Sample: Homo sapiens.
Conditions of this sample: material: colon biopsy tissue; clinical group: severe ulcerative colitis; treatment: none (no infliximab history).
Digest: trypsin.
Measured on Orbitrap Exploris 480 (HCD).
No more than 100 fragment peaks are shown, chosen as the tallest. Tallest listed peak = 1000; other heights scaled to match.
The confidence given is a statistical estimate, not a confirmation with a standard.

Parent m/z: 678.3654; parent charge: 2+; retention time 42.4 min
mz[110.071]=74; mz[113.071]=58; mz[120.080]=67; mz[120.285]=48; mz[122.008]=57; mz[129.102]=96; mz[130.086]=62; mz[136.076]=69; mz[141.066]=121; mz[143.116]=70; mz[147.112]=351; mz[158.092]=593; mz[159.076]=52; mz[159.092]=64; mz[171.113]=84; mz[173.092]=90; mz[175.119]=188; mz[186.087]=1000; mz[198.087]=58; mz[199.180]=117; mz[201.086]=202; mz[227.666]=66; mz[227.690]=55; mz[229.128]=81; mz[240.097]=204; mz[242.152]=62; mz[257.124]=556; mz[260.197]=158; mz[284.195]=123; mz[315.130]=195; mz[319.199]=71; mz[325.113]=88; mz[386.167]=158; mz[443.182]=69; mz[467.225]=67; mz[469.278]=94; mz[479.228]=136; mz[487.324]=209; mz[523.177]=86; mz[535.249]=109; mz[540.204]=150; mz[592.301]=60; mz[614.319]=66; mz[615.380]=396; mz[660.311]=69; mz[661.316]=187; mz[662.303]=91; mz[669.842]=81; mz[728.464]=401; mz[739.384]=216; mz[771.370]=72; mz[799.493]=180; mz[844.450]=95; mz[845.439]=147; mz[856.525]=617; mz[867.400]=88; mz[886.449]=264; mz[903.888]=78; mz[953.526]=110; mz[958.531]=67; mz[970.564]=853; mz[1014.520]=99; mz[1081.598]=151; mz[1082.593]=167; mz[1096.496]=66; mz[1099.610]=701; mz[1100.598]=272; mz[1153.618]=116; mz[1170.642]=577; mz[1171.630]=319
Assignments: {"y(1)": 147.112, "y(2)": 260.197, "y(4)": 487.324, "y(5)": 615.380, "y(6)": 728.464, "y(8)": 856.525, "y(9)": 970.564, "y(10)": 1099.610, "y(11)": 1170.642, "b(2)": 186.087, "b(3)": 257.124, "b(4)": 386.167, "y(1)-H2O": 129.102, "y(1)-NH3": 130.086, "y(10)-H2O": 1081.598, "y(11)-NH3": 1153.618, "b(3)-NH3": 240.097, "b(6)-NH3": 540.204, "a(2)": 158.092, "a(3)": 229.128, "int(AE-CO)": 173.092, "int(AE)": 201.086, "int(AEN)": 315.130, "int(IQNL)": 469.278, "y(10)-H2O 13C": 1082.593}
Peptide call: NAAENGAIQNLIK, 99%
Modified residues: none | Chemical formula: C57H98N18O20 | Theoretical neutral mass: 1354.7205 Da | Backbone bonds with an ion: 9 of 12 | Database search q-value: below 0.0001 | Observed mass: 1354.716 Da | Stretches of unproven order: N1-A2, G6-A7, N10-L11